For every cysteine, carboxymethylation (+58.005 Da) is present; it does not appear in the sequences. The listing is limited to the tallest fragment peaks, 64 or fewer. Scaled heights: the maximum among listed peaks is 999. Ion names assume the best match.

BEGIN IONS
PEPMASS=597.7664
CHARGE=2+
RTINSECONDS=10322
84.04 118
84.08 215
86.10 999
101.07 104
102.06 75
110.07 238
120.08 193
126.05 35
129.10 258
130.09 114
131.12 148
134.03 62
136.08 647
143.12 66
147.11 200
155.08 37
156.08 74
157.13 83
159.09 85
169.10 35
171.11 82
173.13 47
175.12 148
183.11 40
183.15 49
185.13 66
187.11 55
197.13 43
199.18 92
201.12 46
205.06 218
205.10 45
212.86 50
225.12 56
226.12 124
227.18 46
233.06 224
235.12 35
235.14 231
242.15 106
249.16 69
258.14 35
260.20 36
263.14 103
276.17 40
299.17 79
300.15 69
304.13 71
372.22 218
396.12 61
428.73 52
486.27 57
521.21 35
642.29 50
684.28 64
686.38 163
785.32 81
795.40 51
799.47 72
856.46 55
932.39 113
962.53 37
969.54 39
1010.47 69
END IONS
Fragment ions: 175.12 y1 | 521.21 y4 | 684.28 y5 | 785.32 y6 | 932.39 y7 | 263.14 b2 | 235.14 a2 | 84.04 imm. Q-NH3 | 101.07 imm. Q | 120.08 imm. F | 136.08 imm. Y
Match: VYFTYCGQR
Probability: 99%
Not ruled out: none
Calculated monoisotopic mass: 1193.5175 Da
Mass error: +0.6 ppm
Intensity explained: 25%
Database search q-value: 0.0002
Precursor neutral mass: 1193.518 Da
Order not shown by the fragments: V1-Y2, C6-Q8

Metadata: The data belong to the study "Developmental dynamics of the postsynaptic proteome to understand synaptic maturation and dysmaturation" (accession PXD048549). Species in the dataset: Callithrix jacchus and Mus musculus. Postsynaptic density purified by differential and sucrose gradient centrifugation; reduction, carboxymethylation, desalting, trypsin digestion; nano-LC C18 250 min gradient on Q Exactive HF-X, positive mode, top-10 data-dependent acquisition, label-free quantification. Experimental condition: health: normal; time: adult; extract: postsynaptic density fraction. The peptides result from digestion with trypsin. Precursors were fragmented using HCD; instrument: Q Exactive HF-X.